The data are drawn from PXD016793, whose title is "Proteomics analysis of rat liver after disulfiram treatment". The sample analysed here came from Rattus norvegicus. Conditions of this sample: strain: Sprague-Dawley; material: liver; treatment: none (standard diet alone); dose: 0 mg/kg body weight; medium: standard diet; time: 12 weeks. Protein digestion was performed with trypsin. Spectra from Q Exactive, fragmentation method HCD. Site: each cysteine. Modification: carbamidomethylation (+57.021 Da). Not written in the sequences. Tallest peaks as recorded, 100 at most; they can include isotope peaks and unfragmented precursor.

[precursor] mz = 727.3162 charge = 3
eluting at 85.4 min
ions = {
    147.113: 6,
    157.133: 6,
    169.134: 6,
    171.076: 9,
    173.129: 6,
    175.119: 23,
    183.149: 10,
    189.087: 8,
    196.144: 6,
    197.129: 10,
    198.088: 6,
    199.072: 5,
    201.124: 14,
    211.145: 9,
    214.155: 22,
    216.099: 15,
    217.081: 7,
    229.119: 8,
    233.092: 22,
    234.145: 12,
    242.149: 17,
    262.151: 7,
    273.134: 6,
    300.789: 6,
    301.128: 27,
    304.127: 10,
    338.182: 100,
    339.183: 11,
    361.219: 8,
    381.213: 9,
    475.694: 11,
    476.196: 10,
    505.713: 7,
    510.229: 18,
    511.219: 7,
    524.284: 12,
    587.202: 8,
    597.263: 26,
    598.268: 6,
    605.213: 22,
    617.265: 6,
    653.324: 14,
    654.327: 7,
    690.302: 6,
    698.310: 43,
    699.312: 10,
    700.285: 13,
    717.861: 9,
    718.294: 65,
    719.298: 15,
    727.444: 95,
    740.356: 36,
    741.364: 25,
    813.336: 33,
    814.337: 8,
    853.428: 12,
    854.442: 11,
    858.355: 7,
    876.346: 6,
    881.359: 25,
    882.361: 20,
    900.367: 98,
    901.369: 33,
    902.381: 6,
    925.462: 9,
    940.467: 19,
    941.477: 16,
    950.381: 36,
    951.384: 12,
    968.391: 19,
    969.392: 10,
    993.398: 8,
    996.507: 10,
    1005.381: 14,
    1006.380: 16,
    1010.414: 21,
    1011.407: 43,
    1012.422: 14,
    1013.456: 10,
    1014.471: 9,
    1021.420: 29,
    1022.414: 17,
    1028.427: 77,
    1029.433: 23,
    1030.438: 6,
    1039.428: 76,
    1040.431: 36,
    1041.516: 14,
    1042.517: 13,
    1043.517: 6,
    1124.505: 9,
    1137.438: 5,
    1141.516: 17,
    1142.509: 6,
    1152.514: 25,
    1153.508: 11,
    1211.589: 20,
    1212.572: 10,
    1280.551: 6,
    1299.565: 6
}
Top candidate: HYGCSLYSAIQSDTSGDYR - 99%
Modified residues: only the fixed ones
Calculated mass: 2178.9276 Da
Error: -0.4 ppm
Bonds covered: 14 of 18
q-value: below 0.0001
Protein's organism: Rattus norvegicus
Precursor neutral mass: 2178.927 Da
Order not shown by the fragments: H1-Y2, G3-S5, G16-D17
Peak labels:
m/z 171.076: internal-TS-H2O
m/z 173.129: internal-SL-CO
m/z 175.119: y1
m/z 189.087: internal-TS
m/z 198.088: internal-QS-H2O
m/z 199.072: internal-DT-H2O
m/z 201.124: internal-SL
m/z 214.155: internal-IQ-CO
m/z 216.099: internal-QS
m/z 217.081: internal-DT
m/z 242.149: internal-IQ
m/z 273.134: a2
m/z 301.128: b2
m/z 338.182: y2
m/z 339.183: y2 isotope
m/z 475.694: b8-H2O 2+
m/z 476.196: b8-H2O 2+ isotope
m/z 505.713: y9-H2O 2+
m/z 510.229: y4
m/z 587.202: b5-H2O
m/z 597.263: y5
m/z 598.268: y5 isotope
m/z 605.213: b5
m/z 690.302: a6
m/z 698.310: y6
m/z 699.312: y6 isotope
m/z 700.285: b6-H2O
m/z 718.294: b6
m/z 719.298: b6 isotope
m/z 813.336: y7
m/z 814.337: y7 isotope
m/z 881.359: b7
m/z 882.361: b7 isotope
m/z 900.367: y8
m/z 901.369: y8 isotope
m/z 950.381: b8-H2O
m/z 951.384: b8-H2O isotope
m/z 968.391: b8
m/z 969.392: b8 isotope
m/z 1010.414: y9-H2O
m/z 1011.407: y9-NH3
m/z 1021.420: b9-H2O
m/z 1028.427: y9
m/z 1029.433: y9 isotope
m/z 1030.438: y9 2nd isotope
m/z 1039.428: b9
m/z 1040.431: b9 isotope
m/z 1141.516: y10
m/z 1152.514: b10
m/z 1153.508: b10 isotope